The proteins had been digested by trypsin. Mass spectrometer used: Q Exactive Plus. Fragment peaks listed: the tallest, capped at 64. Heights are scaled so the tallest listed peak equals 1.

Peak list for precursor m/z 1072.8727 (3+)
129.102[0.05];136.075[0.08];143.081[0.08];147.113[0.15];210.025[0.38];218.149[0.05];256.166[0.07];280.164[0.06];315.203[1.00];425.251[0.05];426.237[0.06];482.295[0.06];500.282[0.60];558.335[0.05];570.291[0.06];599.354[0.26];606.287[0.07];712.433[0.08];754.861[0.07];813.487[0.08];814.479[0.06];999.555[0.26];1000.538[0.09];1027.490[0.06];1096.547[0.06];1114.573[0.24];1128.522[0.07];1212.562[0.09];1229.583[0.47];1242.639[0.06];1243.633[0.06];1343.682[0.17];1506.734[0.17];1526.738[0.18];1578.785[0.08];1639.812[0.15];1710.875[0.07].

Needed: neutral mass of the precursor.
First m/z − 1.00728, then × 3: 3215.596 Da.

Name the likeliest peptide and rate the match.
[+43.0058]-VLENAEGDRTTPSIIAYTQDGETLVGQPAK (85%); or other (15%)

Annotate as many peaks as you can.
m/z 147.113: y1 +K
m/z 218.149: y2 +A
m/z 315.203: y3 +P
m/z 500.282: y5 +GQ
m/z 599.354: y6 +V
m/z 712.433: y7 +L
m/z 813.487: y8 +T
m/z 999.555: y10 +GE
m/z 1114.573: y11 +D
m/z 1242.639: y12 +Q
m/z 1343.682: y13 +T
m/z 1506.734: y14 +Y
m/z 143.081: b1 +[+43.0058]-V
m/z 256.166: b2 +L
m/z 570.291: b5 +ENA
m/z 1027.490: b9
m/z 1128.522: b10 +T
m/z 1229.583: b11 +T
m/z 1526.738: b14 +PSI
m/z 1639.812: b15 +I
m/z 1710.875: b16 +A
m/z 129.102: y1-H2O
m/z 425.251: y4-H2O
m/z 426.237: y4-NH3
m/z 1096.547: y11-H2O
m/z 1212.562: b11-NH3
m/z 606.287: b11-H2O 2+
m/z 754.861: b14-H2O 2+
m/z 482.295: int(PSIIA)
m/z 136.075: immonium Y
m/z 1243.633: y12 13C

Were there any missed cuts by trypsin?
1; cleavage was missed after R9.